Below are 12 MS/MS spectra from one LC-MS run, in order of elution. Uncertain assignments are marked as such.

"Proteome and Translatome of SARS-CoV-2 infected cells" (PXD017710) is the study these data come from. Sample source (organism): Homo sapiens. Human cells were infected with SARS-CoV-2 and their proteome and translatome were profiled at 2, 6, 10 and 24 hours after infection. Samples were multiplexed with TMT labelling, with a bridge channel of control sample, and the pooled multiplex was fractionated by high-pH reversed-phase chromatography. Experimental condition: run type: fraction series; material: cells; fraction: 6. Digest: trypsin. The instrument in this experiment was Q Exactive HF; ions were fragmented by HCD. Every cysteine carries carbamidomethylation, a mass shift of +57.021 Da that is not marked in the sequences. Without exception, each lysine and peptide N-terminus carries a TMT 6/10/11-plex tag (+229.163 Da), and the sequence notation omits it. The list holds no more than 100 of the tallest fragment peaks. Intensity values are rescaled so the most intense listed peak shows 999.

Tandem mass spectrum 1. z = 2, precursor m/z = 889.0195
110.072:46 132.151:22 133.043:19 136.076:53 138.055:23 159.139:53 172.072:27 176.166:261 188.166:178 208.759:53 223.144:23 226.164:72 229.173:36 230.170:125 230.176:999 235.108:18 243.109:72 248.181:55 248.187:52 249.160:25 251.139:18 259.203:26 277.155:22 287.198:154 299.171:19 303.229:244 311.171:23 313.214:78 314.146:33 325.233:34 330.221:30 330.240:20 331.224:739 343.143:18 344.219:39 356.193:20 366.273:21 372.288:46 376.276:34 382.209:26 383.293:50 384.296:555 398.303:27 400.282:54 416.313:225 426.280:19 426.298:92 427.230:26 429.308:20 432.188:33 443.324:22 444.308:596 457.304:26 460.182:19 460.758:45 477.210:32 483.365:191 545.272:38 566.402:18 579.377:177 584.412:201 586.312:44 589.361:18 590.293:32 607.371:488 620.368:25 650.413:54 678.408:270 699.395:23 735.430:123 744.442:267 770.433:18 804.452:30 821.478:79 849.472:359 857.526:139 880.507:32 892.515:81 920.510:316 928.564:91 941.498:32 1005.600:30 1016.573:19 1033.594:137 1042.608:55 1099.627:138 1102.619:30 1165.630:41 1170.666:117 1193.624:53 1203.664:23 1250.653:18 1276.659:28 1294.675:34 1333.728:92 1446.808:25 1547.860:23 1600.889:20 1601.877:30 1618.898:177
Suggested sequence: TLYQLQ[+0.9840]AERIRR
Match confidence: 65%
Alternatives: TLYQLQAERIR[+0.9840]R [10%]
The peaks do not settle the modification site.
Peak assignments (first sequence): 136.076 immonium Y, 230.170 tag ion, 331.224 b1, 416.313 a2, 426.298 b2-H2O, 444.308 b2, 579.377 a3, 589.361 b3-H2O, 607.371 b3, 735.430 b4, 880.507 parent-NH3²⁺, 1042.608 y8, 1170.666 y9, 1333.728 b9, 1446.808 b10

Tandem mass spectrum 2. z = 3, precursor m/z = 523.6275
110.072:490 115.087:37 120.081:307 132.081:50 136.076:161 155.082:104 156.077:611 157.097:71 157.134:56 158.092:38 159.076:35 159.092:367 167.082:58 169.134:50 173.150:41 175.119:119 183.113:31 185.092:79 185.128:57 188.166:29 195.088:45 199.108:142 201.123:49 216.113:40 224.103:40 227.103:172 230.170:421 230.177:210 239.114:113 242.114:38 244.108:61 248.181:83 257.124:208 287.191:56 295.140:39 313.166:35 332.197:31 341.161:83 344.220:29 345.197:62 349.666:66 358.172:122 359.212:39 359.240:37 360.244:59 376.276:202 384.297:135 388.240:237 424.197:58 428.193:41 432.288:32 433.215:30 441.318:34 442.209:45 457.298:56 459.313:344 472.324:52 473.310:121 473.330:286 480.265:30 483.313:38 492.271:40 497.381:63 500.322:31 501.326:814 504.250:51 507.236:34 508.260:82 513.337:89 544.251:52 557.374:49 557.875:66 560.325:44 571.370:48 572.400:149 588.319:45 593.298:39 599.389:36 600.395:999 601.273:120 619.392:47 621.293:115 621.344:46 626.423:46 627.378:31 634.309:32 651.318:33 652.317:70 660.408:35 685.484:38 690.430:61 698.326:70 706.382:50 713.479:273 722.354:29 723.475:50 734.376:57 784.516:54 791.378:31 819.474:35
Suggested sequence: GTIVLASPGWTTH
Match confidence: 99%
Alternatives: none
Peak assignments: 110.072 immonium H, 155.082 PG internal, 156.077 y1, 157.097 SP-CO internal, 157.134 LA-CO internal, 159.076 AS internal, 159.092 immonium W, 167.082 SP-H2O internal, 185.092 SP internal, 185.128 LA internal, 216.113 GW-CO internal, 224.103 SPG-H2O internal, 230.170 tag ion, 239.114 y2-H2O, 242.114 SPG internal, 244.108 GW internal, 257.124 y2, 287.191 b1, 341.161 PGW internal, 349.666 y6²⁺, 358.172 y3, 360.244 a2, 388.240 b2, 428.193 SPGW internal, 442.209 PGWT internal, 473.330 a3, 483.313 b3-H2O, 501.326 b3, 544.251 y4, 572.400 a4, 600.395 b4, 601.273 y5, 685.484 a5, 698.326 y6, 713.479 b5, 784.516 b6

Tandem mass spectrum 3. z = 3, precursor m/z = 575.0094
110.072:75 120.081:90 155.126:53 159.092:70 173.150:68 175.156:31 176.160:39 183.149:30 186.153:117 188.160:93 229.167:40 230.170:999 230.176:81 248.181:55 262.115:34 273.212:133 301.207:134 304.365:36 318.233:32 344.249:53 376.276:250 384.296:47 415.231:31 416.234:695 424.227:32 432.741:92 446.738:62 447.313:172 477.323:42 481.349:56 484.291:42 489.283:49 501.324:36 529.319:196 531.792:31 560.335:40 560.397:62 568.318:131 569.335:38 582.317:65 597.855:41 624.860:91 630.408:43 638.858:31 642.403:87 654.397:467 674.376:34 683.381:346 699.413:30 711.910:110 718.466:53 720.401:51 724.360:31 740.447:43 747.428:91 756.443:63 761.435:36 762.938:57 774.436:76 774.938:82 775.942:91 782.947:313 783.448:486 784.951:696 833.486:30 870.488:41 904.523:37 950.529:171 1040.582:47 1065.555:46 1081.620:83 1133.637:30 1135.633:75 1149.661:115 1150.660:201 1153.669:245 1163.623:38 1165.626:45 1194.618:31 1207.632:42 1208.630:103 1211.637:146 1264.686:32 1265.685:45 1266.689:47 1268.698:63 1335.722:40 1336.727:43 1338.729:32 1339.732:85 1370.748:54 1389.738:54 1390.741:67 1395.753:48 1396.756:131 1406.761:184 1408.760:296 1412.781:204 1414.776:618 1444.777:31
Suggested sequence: none found

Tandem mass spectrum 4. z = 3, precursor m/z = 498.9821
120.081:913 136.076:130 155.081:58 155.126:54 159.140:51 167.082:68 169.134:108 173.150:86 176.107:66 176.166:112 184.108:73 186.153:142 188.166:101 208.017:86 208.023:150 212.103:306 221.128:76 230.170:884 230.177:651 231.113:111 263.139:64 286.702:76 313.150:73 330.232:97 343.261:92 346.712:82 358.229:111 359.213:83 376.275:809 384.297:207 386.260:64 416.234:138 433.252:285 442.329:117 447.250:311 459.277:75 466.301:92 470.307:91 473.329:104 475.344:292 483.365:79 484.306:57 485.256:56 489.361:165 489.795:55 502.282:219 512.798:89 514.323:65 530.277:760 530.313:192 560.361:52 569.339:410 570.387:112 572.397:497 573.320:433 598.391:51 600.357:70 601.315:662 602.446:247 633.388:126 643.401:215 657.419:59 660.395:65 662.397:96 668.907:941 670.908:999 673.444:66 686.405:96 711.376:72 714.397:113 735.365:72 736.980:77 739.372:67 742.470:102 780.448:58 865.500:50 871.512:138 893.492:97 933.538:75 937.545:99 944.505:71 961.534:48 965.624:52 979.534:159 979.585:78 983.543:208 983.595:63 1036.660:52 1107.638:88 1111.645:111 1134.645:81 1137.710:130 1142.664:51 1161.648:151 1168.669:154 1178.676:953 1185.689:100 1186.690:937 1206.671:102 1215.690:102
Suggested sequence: QTALVELLK, carrying a sodium ion in place of a proton (+21.982 Da) at an undetermined site
Match confidence: 40%
Alternatives: none
Peak assignments: 230.170 tag ion, 330.232 a1, 358.229 b1, 376.275 y1, 459.277 b2, 489.361 y2, 530.313 b3, 602.446 y3, 643.401 b4, 742.470 b5, 865.500 a6, 893.492 b6, 965.624 y6, 1036.660 y7, 1137.710 y8

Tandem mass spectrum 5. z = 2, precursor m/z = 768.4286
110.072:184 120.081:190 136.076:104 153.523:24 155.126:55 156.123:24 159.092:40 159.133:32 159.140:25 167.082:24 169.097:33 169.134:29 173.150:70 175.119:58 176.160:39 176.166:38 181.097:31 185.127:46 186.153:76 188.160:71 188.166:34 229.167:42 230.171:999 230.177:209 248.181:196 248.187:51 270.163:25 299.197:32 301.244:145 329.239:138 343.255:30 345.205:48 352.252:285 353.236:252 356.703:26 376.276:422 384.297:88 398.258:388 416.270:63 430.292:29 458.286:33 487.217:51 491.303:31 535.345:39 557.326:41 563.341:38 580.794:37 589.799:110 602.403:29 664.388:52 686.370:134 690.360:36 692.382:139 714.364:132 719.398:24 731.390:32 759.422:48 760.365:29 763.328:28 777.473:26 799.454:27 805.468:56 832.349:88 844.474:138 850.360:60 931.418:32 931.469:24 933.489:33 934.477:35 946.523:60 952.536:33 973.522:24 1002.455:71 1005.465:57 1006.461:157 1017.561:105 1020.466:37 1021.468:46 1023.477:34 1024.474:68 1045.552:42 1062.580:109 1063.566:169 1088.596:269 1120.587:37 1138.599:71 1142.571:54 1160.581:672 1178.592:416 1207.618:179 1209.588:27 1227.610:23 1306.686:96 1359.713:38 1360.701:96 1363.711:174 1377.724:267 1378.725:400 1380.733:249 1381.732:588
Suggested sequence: no confident match

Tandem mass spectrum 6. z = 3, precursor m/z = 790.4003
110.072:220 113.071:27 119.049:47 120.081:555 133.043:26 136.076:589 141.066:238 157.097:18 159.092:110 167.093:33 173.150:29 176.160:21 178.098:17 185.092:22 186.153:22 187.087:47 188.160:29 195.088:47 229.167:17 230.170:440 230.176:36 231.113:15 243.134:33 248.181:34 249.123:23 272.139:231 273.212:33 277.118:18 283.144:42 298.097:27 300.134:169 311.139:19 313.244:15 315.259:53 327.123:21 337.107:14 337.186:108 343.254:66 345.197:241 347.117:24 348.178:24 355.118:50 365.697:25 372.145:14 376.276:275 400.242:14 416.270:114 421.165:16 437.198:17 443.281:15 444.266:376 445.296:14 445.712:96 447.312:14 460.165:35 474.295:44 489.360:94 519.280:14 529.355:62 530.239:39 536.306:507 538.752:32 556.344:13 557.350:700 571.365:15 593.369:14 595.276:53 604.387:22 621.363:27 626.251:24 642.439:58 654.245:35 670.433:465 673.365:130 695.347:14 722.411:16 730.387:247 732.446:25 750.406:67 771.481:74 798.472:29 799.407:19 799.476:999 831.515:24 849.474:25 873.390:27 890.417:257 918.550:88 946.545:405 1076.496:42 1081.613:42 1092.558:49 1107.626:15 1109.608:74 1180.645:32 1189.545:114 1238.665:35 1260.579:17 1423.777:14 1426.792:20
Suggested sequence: LMLVEFFAP[+15.9949]WCGHCK
Match confidence: 90%
Alternatives: none
Peak assignments: 110.072 immonium H, 120.081 immonium F, 133.043 immonium C(cam), 159.092 immonium W, 230.170 tag ion, 315.259 a1, 337.186 y3²⁺, 343.254 b1, 355.118 CGH internal, 365.697 y4²⁺, 376.276 y1, 437.198 y5-NH3²⁺, 445.712 y5²⁺, 460.165 P[+15.9949]WC internal, 474.295 b2, 519.280 y2-NH3, 530.239 y6-NH3²⁺, 536.306 y2, 538.752 y6²⁺, 595.276 y7²⁺, 654.245 P[+15.9949]WCGH internal, 673.365 y3, 730.387 y4, 873.390 y5-NH3, 890.417 y5, 1076.496 y6, 1189.545 y7, 1260.579 y8

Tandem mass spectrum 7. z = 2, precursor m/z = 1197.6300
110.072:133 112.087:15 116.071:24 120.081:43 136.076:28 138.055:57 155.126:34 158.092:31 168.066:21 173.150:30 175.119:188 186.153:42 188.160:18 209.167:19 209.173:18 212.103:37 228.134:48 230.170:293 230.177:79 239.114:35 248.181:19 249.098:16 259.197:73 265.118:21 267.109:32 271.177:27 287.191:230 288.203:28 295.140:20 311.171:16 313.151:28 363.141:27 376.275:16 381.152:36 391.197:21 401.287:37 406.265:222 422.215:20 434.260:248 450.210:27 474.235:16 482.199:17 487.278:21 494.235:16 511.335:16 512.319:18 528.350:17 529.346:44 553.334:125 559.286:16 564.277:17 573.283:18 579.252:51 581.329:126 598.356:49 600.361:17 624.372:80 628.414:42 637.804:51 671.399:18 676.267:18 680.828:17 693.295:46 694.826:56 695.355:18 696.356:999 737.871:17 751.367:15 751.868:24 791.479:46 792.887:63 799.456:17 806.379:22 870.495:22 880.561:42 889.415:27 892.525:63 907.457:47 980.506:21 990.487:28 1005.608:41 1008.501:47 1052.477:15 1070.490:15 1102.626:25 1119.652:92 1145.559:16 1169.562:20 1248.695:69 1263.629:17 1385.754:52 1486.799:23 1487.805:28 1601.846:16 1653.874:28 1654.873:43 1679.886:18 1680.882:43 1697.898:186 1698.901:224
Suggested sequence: GFFDPNTHENLTYVQLLR as its M+1 isotope
Match confidence: 99%
Alternatives: none
Peak assignments: 110.072 immonium H, 112.087 immonium R-NH3, 120.081 immonium F, 136.076 immonium Y, 158.092 y1-NH3, 175.119 y1, 212.103 PN internal, 228.134 NL internal, 230.170 tag ion, 239.114 TH internal, 249.098 HE-H2O internal, 259.197 a1, 265.118 TY internal, 267.109 HE internal, 271.177 y2-NH3, 287.191 b1, 288.203 y2, 295.140 PNT-H2O internal, 313.151 PNT internal, 363.141 HEN-H2O internal, 381.152 HEN internal, 391.197 YVQ internal, 401.287 y3, 406.265 a2, 434.260 b2, 450.210 PNTH internal, 482.199 NTHE internal, 494.235 HENL internal, 511.335 y4-H2O, 512.319 y4-NH3, 529.346 y4, 553.334 a3, 579.252 PNTHE internal, 581.329 b3, 628.414 y5, 637.804 b9²⁺, 693.295 PNTHEN internal, 694.826 b10²⁺, 696.356 b4, 751.367 b11²⁺, 751.868 b11²⁺ M+1, 791.479 y6, 792.887 b12-H2O²⁺, 892.525 y7, 907.457 b6, 980.506 y16²⁺, 990.487 b7-H2O, 1005.608 y8, 1008.501 b7, 1102.626 y9-NH3, 1119.652 y9, 1145.559 b8, 1248.695 y10, 1385.754 y11, 1486.799 y12, 1487.805 y12 M+1, 1679.886 y14-H2O, 1680.882 y14-NH3, 1697.898 y14, 1698.901 y14 M+1

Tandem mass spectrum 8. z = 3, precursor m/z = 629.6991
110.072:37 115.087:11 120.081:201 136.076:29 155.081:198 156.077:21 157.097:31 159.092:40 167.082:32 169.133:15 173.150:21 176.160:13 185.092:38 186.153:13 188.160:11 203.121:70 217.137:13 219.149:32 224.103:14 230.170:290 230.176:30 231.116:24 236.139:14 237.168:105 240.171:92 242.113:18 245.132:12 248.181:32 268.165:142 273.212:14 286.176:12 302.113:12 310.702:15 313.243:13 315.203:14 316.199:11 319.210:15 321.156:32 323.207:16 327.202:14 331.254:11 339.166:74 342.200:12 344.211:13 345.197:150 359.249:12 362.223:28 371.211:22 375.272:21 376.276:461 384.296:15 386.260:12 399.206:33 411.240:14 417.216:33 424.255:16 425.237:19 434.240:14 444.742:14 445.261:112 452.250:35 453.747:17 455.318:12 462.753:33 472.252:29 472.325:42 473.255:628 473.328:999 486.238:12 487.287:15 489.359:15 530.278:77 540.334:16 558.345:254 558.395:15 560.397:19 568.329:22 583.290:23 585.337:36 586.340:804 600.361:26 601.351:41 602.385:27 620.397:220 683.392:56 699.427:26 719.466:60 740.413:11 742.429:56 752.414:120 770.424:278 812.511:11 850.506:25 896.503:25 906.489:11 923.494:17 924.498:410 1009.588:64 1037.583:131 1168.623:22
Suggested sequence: DQIPSPGLMVFPK
Match confidence: 99%
Alternatives: none
Peak assignments: 120.081 immonium F, 155.081 PG internal, 157.097 PS-CO internal, 167.082 PS-H2O internal, 185.092 PS internal, 203.121 MV-CO internal, 217.137 LM-CO internal, 224.103 SPG-H2O internal, 230.170 tag ion, 231.116 MV internal, 237.168 y2²⁺, 242.113 SPG internal, 245.132 LM internal, 268.165 PGL internal, 310.702 y3²⁺, 339.166 PSPG internal, 345.197 b1, 359.249 y1-NH3, 376.276 y1, 399.206 PGLM internal, 445.261 a2, 452.250 PSPGL internal, 455.318 y2-H2O, 473.255 b2, 473.328 y2, 558.345 a3, 568.329 b3-H2O, 583.290 PSPGLM internal, 586.340 b3, 602.385 y3-H2O, 620.397 y3, 683.392 b4, 719.466 y4, 742.429 a5, 752.414 b5-H2O, 770.424 b5, 850.506 y5, 896.503 a7, 906.489 b7-H2O, 924.498 b7, 1009.588 a8, 1037.583 b8, 1168.623 b9

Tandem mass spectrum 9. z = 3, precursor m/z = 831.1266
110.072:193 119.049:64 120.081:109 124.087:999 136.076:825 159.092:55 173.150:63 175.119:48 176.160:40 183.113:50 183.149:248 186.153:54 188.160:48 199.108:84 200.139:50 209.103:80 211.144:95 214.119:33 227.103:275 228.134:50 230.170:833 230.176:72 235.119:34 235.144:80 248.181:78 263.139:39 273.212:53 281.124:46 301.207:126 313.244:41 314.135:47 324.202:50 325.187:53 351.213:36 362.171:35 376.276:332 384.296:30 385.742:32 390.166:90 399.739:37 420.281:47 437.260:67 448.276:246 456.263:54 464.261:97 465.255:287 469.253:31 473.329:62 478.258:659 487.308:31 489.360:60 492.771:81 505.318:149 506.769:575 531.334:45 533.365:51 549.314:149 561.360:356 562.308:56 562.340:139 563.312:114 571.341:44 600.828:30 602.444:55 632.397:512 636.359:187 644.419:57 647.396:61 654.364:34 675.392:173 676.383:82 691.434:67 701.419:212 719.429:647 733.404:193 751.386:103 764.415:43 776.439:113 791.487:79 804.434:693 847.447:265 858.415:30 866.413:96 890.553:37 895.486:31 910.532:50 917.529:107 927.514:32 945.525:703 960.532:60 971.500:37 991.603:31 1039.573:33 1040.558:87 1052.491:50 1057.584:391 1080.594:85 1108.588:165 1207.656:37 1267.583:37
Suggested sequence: AFLASPEYVNLPINGNGKQ[+0.9840]
Match confidence: 99%
Alternatives: none
Peak assignments: 120.081 immonium F, 136.076 immonium Y, 230.170 tag ion, 273.212 a1, 301.207 b1, 314.135 SPE internal, 325.187 NLP internal, 390.166 PEY internal, 420.281 a2, 448.276 b2, 487.308 y2-H2O, 505.318 y2, 533.365 a3, 561.360 b3, 562.340 y3, 632.397 b4, 676.383 y4, 691.434 a5, 701.419 b5-H2O, 719.429 b5, 733.404 y5, 847.447 y6, 917.529 a7, 927.514 b7-H2O, 945.525 b7, 960.532 y7, 1040.558 y8-NH3, 1057.584 y8, 1080.594 a8, 1108.588 b8, 1207.656 b9

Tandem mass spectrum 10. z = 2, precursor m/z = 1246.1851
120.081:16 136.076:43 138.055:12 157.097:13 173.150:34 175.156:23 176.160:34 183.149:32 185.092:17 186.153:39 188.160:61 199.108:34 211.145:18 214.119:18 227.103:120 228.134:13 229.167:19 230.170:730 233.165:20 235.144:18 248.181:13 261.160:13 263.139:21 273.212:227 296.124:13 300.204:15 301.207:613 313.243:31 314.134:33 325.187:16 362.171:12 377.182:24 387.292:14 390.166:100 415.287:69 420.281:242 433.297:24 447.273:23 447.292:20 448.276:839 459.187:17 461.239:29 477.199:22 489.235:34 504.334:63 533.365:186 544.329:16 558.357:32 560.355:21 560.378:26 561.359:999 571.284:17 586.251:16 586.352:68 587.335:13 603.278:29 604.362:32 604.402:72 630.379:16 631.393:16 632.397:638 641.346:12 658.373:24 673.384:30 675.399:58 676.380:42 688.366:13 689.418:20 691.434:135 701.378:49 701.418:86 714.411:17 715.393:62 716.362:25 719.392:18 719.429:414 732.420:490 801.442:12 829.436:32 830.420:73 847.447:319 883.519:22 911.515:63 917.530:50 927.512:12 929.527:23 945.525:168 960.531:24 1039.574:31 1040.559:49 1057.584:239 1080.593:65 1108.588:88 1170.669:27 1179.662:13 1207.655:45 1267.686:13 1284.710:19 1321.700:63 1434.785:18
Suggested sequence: AFLASPEYVNLPIN[+0.9840]GNGKQ
Match confidence: 99%
Alternatives: none
Peak assignments: 120.081 immonium F, 136.076 immonium Y, 157.097 SP-CO internal, 183.149 LP-CO internal, 185.092 SP internal, 199.108 PE-CO internal, 211.145 LP internal, 214.119 VN internal, 227.103 PE internal, 228.134 NL internal, 230.170 tag ion, 233.165 FL-CO internal, 235.144 YV-CO internal, 261.160 FL internal, 263.139 YV internal, 273.212 a1, 296.124 SPE-H2O internal, 301.207 b1, 314.134 SPE internal, 325.187 NLP internal, 377.182 YVN internal, 387.292 GK-CO internal, 390.166 PEY internal, 415.287 GK internal, 420.281 a2, 448.276 b2, 477.199 SPEY internal, 489.235 PEYV internal, 504.334 y2, 533.365 a3, 544.329 y3-NH3, 561.359 b3, 586.352 GNGK internal, 603.278 PEYVN internal, 604.402 a4, 632.397 b4, 658.373 y4-NH3, 675.399 y4, 691.434 a5, 701.418 b5-H2O, 715.393 y5-NH3, 716.362 PEYVNL internal, 719.429 b5, 732.420 y5, 829.436 y13-H2O²⁺, 830.420 y6-NH3, 847.447 y6, 917.530 a7, 927.512 b7-H2O, 945.525 b7, 960.531 y7, 1040.559 y8-NH3, 1057.584 y8, 1080.593 a8, 1108.588 b8, 1170.669 y9, 1179.662 a9, 1207.655 b9, 1267.686 y10-NH3, 1284.710 y10, 1321.700 b10, 1434.785 b11

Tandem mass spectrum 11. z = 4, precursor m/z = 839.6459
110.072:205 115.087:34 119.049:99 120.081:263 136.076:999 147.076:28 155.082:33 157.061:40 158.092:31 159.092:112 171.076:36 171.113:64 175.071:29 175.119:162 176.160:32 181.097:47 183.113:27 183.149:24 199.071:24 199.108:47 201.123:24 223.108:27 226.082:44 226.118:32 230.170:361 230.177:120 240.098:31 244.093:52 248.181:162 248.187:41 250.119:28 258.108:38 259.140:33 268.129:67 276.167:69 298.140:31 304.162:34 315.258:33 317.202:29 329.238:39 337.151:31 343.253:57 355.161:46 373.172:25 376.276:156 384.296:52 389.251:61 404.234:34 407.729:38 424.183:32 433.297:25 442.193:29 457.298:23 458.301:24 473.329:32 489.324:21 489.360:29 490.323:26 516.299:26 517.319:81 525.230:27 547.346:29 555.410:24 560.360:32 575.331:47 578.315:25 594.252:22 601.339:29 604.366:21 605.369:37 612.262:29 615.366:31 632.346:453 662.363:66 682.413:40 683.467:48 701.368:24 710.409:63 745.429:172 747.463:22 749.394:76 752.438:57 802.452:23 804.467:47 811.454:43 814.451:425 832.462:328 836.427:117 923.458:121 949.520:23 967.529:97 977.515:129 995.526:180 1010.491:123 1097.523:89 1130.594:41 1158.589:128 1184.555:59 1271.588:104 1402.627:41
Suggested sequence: SSLDLSYYPTSSSTSFMSSSSSSSSWLTR as its M+1 isotope
Match confidence: 99%
Alternatives: none
Peak assignments: 120.081 immonium F, 136.076 immonium Y, 147.076 SS-CO internal, 157.061 SS-H2O internal, 158.092 y1-NH3, 159.092 immonium W, 171.113 PT-CO internal, 175.071 SS internal, 175.119 y1, 181.097 PT-H2O internal, 183.113 SL-H2O internal, 199.108 PT internal, 201.123 SL internal, 230.170 tag ion, 259.140 y2-NH3, 276.167 y2, 317.202 b1, 373.172 PTSS internal, 389.251 y3, 404.234 b2, 489.324 a3, 517.319 b3, 575.331 y4, 632.346 b4, 662.363 y5, 745.429 b5, 749.394 y6, 804.467 a6, 814.451 b6-H2O, 832.462 b6, 836.427 y7, 923.458 y8, 967.529 a7, 977.515 b7-H2O, 995.526 b7, 1010.491 y9, 1097.523 y10, 1130.594 a8, 1158.589 b8, 1184.555 y11, 1271.588 y12, 1402.627 y13

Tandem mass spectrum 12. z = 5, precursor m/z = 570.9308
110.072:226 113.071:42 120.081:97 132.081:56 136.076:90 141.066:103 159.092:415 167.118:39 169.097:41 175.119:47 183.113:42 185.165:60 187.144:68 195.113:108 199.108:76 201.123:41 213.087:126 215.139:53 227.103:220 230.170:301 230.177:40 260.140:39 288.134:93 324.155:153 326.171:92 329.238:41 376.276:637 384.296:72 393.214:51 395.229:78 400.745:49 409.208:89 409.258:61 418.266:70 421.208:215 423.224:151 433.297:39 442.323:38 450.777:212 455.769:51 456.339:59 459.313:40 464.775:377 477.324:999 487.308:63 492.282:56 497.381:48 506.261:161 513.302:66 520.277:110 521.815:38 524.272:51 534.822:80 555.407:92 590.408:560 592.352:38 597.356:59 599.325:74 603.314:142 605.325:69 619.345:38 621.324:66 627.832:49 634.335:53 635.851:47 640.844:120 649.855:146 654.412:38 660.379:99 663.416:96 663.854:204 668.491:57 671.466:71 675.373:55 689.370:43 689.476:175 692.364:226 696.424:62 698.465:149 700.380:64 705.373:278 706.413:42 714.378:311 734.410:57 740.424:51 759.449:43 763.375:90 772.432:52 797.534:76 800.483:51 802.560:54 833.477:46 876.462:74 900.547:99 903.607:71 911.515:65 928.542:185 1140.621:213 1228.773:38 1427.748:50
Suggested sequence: VREVSQPDWTPPPEVTLVLTK as its M+1 isotope
Match confidence: 99%
Alternatives: none
Peak assignments: 159.092 immonium W, 167.118 PP-CO internal, 183.113 VT-H2O internal, 187.144 TL-CO internal, 195.113 PP internal, 199.108 TP internal, 201.123 VT internal, 213.087 PD internal, 215.139 TL internal, 227.103 PE internal, 230.170 tag ion, 260.140 WT-CO internal, 288.134 WT internal, 324.155 PPE internal, 326.171 PEV internal, 329.238 b1, 376.276 y1, 393.214 TPPP internal, 400.745 b5²⁺, 421.208 PPPE internal, 423.224 PPEV internal, 455.769 b6-H2O²⁺, 459.313 y2-H2O, 464.775 b6²⁺, 477.324 y2, 513.302 b7²⁺, 520.277 PPPEV internal, 524.272 PPEVT internal, 590.408 y3, 597.356 b3-NH3, 621.324 PPPEVT internal, 654.412 y10-H2O²⁺, 663.416 y10²⁺, 663.854 b9²⁺, 671.466 y4-H2O, 689.476 y4, 696.424 b4-NH3, 705.373 b10-H2O²⁺, 714.378 b10²⁺, 800.483 b5, 802.560 y5, 900.547 a6, 903.607 y6, 911.515 b6-NH3, 928.542 b6, 1140.621 b8, 1228.773 y9, 1427.748 b10